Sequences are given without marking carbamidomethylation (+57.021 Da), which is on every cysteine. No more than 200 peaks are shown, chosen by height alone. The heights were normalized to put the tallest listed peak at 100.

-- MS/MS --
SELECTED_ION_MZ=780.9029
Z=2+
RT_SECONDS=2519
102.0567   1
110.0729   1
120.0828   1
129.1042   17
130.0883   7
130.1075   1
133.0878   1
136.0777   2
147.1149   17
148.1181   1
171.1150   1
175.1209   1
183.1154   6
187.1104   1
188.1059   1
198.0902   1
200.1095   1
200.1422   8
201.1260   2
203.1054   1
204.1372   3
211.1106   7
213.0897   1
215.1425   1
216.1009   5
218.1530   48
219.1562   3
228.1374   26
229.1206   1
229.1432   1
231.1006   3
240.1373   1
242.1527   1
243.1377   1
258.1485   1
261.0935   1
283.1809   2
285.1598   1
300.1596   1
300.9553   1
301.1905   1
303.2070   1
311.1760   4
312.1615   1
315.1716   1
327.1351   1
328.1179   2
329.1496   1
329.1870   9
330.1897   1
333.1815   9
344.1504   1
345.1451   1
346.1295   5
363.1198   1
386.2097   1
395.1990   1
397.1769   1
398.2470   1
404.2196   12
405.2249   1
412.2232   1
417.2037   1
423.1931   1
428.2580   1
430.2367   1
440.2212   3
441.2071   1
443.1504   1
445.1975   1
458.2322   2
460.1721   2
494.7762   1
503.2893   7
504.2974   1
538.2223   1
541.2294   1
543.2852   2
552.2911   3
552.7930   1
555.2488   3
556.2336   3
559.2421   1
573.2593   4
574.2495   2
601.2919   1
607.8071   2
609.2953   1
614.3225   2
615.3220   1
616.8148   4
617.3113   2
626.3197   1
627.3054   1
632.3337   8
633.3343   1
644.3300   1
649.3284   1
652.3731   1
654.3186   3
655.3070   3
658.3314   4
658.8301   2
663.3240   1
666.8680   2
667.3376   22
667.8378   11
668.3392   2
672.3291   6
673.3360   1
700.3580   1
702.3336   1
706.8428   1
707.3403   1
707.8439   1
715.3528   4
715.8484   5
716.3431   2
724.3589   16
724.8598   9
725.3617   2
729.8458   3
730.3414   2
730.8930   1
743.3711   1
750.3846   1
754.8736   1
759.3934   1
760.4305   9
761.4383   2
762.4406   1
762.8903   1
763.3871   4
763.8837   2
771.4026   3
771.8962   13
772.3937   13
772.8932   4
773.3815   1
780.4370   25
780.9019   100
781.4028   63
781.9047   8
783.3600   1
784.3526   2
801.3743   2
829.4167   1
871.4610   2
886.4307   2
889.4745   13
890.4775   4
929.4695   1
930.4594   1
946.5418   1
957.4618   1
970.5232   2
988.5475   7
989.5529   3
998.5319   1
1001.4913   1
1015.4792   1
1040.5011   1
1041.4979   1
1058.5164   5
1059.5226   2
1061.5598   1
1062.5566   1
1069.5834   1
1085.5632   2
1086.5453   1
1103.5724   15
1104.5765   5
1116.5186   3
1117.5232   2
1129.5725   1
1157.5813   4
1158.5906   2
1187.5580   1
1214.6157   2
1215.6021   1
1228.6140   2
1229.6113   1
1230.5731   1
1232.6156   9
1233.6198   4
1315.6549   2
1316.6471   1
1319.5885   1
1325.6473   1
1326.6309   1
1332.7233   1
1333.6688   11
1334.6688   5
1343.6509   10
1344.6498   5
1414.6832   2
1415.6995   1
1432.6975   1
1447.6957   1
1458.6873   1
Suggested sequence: LNTEDVEKEVADAK (99%)
Elemental formula: C65H109N17O27; Monoisotopic mass: 1559.7679 Da; Precursor mass error: +15.0 ppm; Explained intensity: 85%; Bond coverage: 13 of 13; Order not shown by the fragments: none
Annotation:
ion	m/z
E immonium	102.0567
y1-H2O	129.1042
y1-NH3	130.0883
y1-H2O isotope	130.1075
y1	147.1149
y1 isotope	148.1181
int VA	171.1150
int NT-CO	188.1059
int NT-H2O	198.0902
a2	200.1422
y2-NH3	201.1260
int TE-CO	203.1054
b2-NH3	211.1106
int TE-H2O	213.0897
int NT	216.1009
y2	218.1530
y2 isotope	219.1562
b2	228.1374
int VE	229.1206
b2 isotope	229.1432
int TE	231.1006
int EK-H2O	240.1373
int EK	258.1485
int EVA	300.1596
a3	301.1905
b3-H2O	311.1760
b3-NH3	312.1615
y3-H2O	315.1716
int NTE-H2O	327.1351
int TED-H2O	328.1179
b3	329.1870
b3 isotope	330.1897
y3	333.1815
int EDV	344.1504
int NTE	345.1451
int TED	346.1295
y4-H2O	386.2097
y4	404.2196
y4 isotope	405.2249
int KEVA	428.2580
a4	430.2367
b4-H2O	440.2212
b4-NH3	441.2071
int TEDV	445.1975
b4	458.2322
int NTED	460.1721
y9^2+	494.7762
y5	503.2893
y5 isotope	504.2974
y10-H2O^2+	543.2852
y10^2+	552.2911
y10^2+ isotope	552.7930
b5-H2O	555.2488
b5-NH3	556.2336
b5	573.2593
y11-H2O^2+	607.8071
y6-H2O	614.3225
y6-H2O isotope	615.3220
y11^2+	616.8148
y11^2+ isotope	617.3113
y6	632.3337
y6 isotope	633.3343
a6	644.3300
b6-H2O	654.3186
b6-NH3	655.3070
y12-H2O^2+	658.3314
y12-H2O^2+ isotope	658.8301
b12-H2O^2+	663.3240
y12^2+	667.3376
y12^2+ isotope	667.8378
y12^2+ 2nd isotope	668.3392
b6	672.3291
b6 isotope	673.3360
y13-H2O^2+	715.3528
y13-NH3^2+	715.8484
y13^2+	724.3589
y13^2+ isotope	724.8598
y13^2+ 2nd isotope	725.3617
y7	760.4305
y7 isotope	761.4383
y7 2nd isotope	762.4406
precursor-H2O^2+	771.8962
precursor-NH3^2+	772.3937
precursor-NH3^2+ isotope	772.8932
a7	773.3815
precursor^2+	780.9019
precursor^2+ isotope	781.4028
precursor^2+ 2nd isotope	781.9047
b7-H2O	783.3600
b7-NH3	784.3526
b7	801.3743
y8-H2O	871.4610
y8	889.4745
y8 isotope	890.4775
b8	929.4695
y9	988.5475
y9 isotope	989.5529
b9-H2O	1040.5011
b9-H2O isotope	1041.4979
b9	1058.5164
b9 isotope	1059.5226
y10-H2O	1085.5632
y10-NH3	1086.5453
y10	1103.5724
y10 isotope	1104.5765
b10	1157.5813
b10 isotope	1158.5906
y11-H2O	1214.6157
b11	1228.6140
b11 isotope	1229.6113
y11	1232.6156
y11 isotope	1233.6198
y12-H2O	1315.6549
y12-H2O isotope	1316.6471
b12-H2O	1325.6473
b12-NH3	1326.6309
y12	1333.6688
y12 isotope	1334.6688
b12	1343.6509
b12 isotope	1344.6498
b13	1414.6832

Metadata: The sample: material: bacterial cells; medium: meat simulation medium; time: exponential growth phase. The protease here was trypsin. Instrument: Q Exactive HF-X; fragmentation: HCD.